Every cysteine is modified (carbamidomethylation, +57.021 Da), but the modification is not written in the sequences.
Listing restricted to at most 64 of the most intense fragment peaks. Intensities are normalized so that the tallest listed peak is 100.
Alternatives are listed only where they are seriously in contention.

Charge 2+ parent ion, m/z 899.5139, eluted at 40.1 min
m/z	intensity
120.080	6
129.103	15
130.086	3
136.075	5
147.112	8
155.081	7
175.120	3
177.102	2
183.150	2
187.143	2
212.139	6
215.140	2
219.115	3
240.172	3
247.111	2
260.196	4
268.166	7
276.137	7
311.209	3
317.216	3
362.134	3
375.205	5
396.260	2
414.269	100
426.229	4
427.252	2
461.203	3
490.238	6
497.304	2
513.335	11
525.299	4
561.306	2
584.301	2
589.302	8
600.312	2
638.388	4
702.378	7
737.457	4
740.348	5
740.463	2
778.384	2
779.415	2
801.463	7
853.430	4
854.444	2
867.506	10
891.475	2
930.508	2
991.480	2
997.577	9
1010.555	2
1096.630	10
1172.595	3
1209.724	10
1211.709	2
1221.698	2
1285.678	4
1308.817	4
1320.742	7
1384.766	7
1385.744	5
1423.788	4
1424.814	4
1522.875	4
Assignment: KM[+15.9949]VDVLVEQNIVPGIK
Estimated confidence: 99%
Next best: none found
Precursor error: +3.5 ppm | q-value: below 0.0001 | Order taken from the database: K1-M2
Ion assignments: 129.103 [y1-H2O], 130.086 [y1-NH3], 147.112 [y1], 155.081 [internal-PG], 212.139 [b2-CH4SO], 219.115 [internal-M[+15.9949]V-CO], 247.111 [internal-M[+15.9949]V], 260.196 [y2], 268.166 [internal-PGI], 276.137 [b2], 311.209 [b3-CH4SO], 317.216 [y3], 375.205 [b3], 396.260 [y4-H2O], 414.269 [y4], 427.252 [internal-VDVL], 461.203 [internal-M[+15.9949]VDV], 490.238 [b4], 513.335 [y5], 525.299 [b5-CH4SO], 561.306 [a5], 589.302 [b5], 638.388 [b6-CH4SO], 702.378 [b6], 737.457 [b7-CH4SO], 740.463 [y7], 801.463 [b7], 867.506 [precursor-CH4SO(2+)], 930.508 [b8], 997.577 [y9], 1096.630 [y10], 1172.595 [b10], 1209.724 [y11], 1285.678 [b11], 1320.742 [b12-CH4SO], 1384.766 [b12], 1423.788 [y13], 1522.875 [y14]

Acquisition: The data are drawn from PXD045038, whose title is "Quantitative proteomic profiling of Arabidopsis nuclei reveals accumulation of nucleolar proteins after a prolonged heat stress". The sample is from Arabidopsis thaliana. Sample details: strain: Col-0; material: seedling nuclei; time: 15-day-old seedlings; medium: MS medium with 1% sucrose; extract: nuclear protein extract. Proteolysis was carried out with trypsin. Acquisition instrument: Q Exactive Plus.